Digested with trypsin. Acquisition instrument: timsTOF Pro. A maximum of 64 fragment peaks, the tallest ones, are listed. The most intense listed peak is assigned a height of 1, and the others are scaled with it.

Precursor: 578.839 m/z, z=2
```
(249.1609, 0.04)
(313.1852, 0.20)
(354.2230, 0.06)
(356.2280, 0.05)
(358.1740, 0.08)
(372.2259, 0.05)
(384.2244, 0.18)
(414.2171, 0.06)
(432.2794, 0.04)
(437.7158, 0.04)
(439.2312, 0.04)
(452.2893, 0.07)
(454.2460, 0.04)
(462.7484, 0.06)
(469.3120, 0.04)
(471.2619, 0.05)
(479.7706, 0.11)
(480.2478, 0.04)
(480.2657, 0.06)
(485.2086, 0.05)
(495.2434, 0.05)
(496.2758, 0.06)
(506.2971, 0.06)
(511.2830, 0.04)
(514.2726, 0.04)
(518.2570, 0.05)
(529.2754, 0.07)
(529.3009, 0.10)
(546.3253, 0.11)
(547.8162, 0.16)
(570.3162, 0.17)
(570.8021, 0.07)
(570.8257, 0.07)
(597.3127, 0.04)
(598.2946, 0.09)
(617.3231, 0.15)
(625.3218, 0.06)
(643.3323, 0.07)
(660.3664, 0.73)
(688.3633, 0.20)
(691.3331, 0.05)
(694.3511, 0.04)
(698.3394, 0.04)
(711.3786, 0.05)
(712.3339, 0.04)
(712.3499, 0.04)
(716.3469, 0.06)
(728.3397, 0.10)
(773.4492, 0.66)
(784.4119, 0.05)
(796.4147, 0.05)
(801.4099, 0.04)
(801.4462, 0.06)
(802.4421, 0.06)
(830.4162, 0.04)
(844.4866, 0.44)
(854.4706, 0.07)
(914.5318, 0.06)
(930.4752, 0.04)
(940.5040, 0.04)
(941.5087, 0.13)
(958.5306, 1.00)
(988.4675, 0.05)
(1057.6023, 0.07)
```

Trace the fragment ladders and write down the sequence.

The neutral mass of the precursor (m/z 578.839, 2+) is 1155.663 Da.

y-ion series, C-terminus onward, starting at 19.018 (water plus a proton):
y 432.2794: +413.2616 = residues left unassigned
y 546.3253: +114.0459 = N
y 660.3664: +114.0411 = N
y 773.4492: +113.0828 = L/I
y 844.4866: +71.0374 = A
y 958.5306: +114.0440 = N
y 1057.6023: +99.0717 = V
Last y ion to whole peptide (MH+): 99.07 = V

b fragments, read from the N-terminus, starting with one proton (1.007):
b 313.1852: +312.1779 = residues left unassigned
b 384.2244: +71.0392 = A

Together the steps give VVNALNN[413.2616], with each open stretch written as its mass. L = Leu or Ile.

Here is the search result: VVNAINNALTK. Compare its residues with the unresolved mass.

Gap 413.2616 -> ALTK (413.264)
Peptide mass: 1155.661 Da (calculated).

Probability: 0.99
Assignments: 958.5306 y9, 660.3664 y6, 773.4492 y7, 844.4866 y8, 313.1852 b3, 384.2244 b4, 570.3162 precursor-NH3(2+), 941.5087 y9-NH3, 546.3253 y5, 479.7706 y9(2+), 529.3009 y10(2+), 1057.6023 y10, 643.3323 y6-NH3, 471.2619 y9-NH3(2+), 356.2280 a4, 940.5040 y9-H2O, 432.2794 y4
Likely also present: M(ox)PLIAVGAENK/2 at m/z 579.81, with 518.2570 y5, 617.3231 y6, 688.3633 y7, 801.4462 y8, 914.5318 y9